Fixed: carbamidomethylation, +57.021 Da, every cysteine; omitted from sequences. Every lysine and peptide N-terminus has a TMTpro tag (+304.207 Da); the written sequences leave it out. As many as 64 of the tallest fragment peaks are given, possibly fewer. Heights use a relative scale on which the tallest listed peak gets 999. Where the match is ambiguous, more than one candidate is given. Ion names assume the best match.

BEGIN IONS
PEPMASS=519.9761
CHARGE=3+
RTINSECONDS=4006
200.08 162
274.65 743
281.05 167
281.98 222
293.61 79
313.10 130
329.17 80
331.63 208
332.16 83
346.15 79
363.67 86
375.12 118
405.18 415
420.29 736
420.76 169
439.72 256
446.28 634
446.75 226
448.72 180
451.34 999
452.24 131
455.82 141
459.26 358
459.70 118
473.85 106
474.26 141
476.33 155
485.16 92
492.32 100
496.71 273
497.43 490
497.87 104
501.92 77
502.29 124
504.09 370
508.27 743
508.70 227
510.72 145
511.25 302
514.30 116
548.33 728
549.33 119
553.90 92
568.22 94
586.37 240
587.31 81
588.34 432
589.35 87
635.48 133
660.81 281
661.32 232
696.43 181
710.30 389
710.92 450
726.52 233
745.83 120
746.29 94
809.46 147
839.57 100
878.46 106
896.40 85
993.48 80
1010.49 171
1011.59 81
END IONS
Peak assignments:
451.34 y1 +K
548.33 y2 +P
274.65 y2²⁺
375.12 y4²⁺ +SN
696.43 b3 +IYD
809.46 b4 +I
405.18 b4²⁺
896.40 b5 +S
448.72 b5²⁺
1010.49 b6 +N
514.30 prec-H2O³⁺
452.24 y1 M+1
549.33 y2 M+1
1011.59 b6 M+1
Rank 1: IYDISNPK
Conf.: very strong, 99%
Precursor error: +0.3 ppm
Explained intensity: 28%
Cleavages seen: 5 of 7
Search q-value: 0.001
Source protein: Putative secreted protein (KY5_0950c, A0A291Q380)
Protein's organism: Streptomyces formicae
Residues the ladder does not order: I1-D3

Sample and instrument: The sample under study is from Streptomyces formicae. Proteins were subjected to digestion with trypsin. Setup: Orbitrap Eclipse, CID. Expect fragment mass errors of up to 0.5 m/z.